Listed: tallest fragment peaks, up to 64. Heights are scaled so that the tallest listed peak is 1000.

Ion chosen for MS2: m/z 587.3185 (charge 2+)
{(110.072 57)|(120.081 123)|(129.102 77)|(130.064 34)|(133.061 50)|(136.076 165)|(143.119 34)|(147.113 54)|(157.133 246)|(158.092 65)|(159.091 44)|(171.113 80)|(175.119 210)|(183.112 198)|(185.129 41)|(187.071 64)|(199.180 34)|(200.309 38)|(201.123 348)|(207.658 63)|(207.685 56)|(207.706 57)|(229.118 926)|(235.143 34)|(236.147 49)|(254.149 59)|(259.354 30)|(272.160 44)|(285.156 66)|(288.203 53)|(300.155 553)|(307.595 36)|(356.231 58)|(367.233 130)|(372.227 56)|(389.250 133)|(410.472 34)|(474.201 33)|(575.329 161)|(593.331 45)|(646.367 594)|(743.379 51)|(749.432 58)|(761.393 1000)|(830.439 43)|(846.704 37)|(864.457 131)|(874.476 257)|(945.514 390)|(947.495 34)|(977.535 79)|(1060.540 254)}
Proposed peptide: LDALDAWTIR
Confidence: tentative
Not ruled out: LDAIDAWTIR (tentative)
Observed mass: 1172.622 Da
Fragment assignments (top candidate): [(157.133, "internal AL-CO"), (158.092, "y(1)-NH3"), (159.091, "Imm-W"), (175.119, "y(1)"), (185.129, "internal AL"), (187.071, "internal DA"), (201.123, "a(2)"), (229.118, "b(2)"), (272.160, "a(3)"), (288.203, "y(2)"), (300.155, "b(3)"), (372.227, "y(3)-NH3"), (389.250, "y(3)"), (474.201, "internal DAWT"), (575.329, "y(4)"), (646.367, "y(5)"), (743.379, "y(6)-H2O"), (761.393, "y(6)"), (874.476, "y(7)"), (945.514, "y(8)"), (1060.540, "y(9)")]

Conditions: Digestion protease: trypsin. MS/MS on Q Exactive, fragmentation by HCD.